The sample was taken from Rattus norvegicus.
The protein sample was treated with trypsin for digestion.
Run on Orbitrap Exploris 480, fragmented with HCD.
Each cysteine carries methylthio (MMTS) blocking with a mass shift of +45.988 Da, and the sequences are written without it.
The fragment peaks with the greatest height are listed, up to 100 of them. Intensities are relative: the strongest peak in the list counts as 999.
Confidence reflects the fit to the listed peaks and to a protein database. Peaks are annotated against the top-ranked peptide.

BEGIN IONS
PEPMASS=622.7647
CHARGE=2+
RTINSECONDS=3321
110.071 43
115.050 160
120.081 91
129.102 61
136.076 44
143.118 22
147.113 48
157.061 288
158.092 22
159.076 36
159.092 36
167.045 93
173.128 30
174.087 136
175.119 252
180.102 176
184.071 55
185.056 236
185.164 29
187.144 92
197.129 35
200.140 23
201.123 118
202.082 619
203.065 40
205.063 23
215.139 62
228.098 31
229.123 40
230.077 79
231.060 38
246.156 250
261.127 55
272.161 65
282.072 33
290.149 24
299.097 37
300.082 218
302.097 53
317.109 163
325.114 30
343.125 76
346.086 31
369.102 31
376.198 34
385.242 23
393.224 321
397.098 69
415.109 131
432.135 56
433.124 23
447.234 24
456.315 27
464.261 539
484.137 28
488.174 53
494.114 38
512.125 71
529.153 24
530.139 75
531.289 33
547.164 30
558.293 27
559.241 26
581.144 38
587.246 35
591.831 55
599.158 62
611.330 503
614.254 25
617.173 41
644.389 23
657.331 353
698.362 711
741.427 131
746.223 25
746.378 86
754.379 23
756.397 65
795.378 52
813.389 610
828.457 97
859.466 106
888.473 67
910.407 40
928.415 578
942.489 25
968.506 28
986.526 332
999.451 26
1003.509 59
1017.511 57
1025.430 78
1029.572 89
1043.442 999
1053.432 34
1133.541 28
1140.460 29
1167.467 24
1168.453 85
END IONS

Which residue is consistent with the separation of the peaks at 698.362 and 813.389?
A difference of 115.027 is observed; it matches aspartate (D), residue mass 115.027.

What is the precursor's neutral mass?
1243.515 Da, found by subtracting 1.00728 from the m/z and multiplying the difference by 2.

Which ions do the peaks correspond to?
- y1+, 175.119
- y2+, 246.156
- y3+, 393.224
- y4+, 464.261
- y5+, 611.330
- y6+, 698.362
- y7+, 813.389
- y8+, 928.415
- y9+, 1043.442
- b2+, 202.082
- b3+, 317.109
- b4+, 432.135
- b5+, 547.164
- y1-NH3+, 158.092
- y3-NH3+, 376.198
- y4-NH3+, 447.234
- y7-H2O+, 795.378
- y8-H2O+, 910.407
- y9-H2O+, 1025.430
- y10-NH3+, 1140.460
- b2-H2O+, 184.071
- b2-NH3+, 185.056
- b3-H2O+, 299.097
- b3-NH3+, 300.082
- b4-NH3+, 415.109
- b5-H2O+, 529.153
- b5-NH3+, 530.139
- b6-NH3+, 617.173
- a2+, 174.087
- precursor-NH3++, 614.254
- internal-DS, 203.065
- internal-ND, 230.077
- internal-DD, 231.060
- internal-AFA, 290.149
- internal-DDD, 346.086
- immonium F, 120.081

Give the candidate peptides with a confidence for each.
#1 SNDDDSFAFAR	99%